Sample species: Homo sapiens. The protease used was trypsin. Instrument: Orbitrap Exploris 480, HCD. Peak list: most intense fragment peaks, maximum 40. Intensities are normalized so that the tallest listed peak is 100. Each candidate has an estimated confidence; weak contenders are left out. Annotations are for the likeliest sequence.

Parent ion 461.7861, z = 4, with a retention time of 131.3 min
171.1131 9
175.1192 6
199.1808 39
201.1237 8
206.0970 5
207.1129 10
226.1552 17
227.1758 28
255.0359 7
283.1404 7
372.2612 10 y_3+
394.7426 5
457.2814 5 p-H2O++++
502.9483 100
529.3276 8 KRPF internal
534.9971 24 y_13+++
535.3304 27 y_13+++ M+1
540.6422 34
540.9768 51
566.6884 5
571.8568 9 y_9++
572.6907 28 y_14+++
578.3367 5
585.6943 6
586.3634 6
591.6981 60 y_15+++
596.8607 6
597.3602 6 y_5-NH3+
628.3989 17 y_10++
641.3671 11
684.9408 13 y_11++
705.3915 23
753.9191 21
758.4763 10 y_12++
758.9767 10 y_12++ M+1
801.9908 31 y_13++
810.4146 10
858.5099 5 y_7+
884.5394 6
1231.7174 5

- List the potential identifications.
  AGISFIIKRPFLEPKK
Probability correct: 0.99

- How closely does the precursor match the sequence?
  Calculated m/z 461.7844 implies an error of +3.7 ppm.

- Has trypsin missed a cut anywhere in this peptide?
  2 altogether: after K8 and K15.

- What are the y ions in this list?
  y3, y7, y9, y10, y11, y12, y13, y14 and y15.